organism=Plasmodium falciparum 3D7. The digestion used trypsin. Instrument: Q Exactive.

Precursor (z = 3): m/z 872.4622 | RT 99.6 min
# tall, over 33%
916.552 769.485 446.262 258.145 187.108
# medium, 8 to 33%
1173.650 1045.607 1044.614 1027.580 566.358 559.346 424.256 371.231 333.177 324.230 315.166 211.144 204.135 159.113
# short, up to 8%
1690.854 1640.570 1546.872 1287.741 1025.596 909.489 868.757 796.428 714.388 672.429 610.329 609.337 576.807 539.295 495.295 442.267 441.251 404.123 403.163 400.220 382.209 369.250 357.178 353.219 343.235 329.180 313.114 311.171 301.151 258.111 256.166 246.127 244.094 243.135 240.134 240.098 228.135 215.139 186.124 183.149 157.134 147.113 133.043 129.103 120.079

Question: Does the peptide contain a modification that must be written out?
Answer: Yes, the peptide is modified: carbamidomethylation on C13.

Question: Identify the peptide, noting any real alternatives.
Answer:
#1 SVAIAANSVLNEC[Carbamidomethyl]LEQFPLILEGK | 0.99

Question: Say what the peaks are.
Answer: 769.485 y7 | 258.145 b3 | 446.262 y4 | 916.552 y8 | 187.108 b2 | 204.135 y2 | 159.113 a2 | 333.177 y3 | 559.346 y5 | 1173.650 y10 | 324.230 internal PLI | 211.144 internal PL | 371.231 b4 | 424.256 b5-H2O | 315.166 y3-H2O | 1044.614 y9 | 1027.580 y9-NH3 | 566.358 internal PLILE | 183.149 internal PL-CO | 343.235 a4 | 129.103 y1-H2O | 240.134 b3-H2O | 243.135 internal LE | 353.219 b4-H2O | 495.295 b6-H2O | 120.079 F immonium | 442.267 b5 | 240.098 internal EQ-H2O | 404.123 internal NEC[Carbamidomethyl] | 672.429 y6 | 133.043 C(cam) immonium | 147.113 y1 | 403.163 internal EC[Carbamidomethyl]L | 256.166 internal AIA | 796.428 b9-NH3 | 609.337 b7-H2O | 186.124 y2-H2O | 357.178 internal LNE | 301.151 internal NSV | 215.139 internal LE-CO | 228.135 internal LN | 258.111 internal EQ | 244.094 internal NE

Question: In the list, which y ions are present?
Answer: y1, y2, y3, y4, y5, y6, y7, y8, y9 and y10.

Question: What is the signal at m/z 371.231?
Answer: At m/z 371.231 the ion is b4, which denotes the first 4 residues (SVAI), charge 1+.

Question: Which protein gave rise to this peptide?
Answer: H(+)-exporting diphosphatase (PF3D7_1456800, Q8IKR1), residues 550 to 573.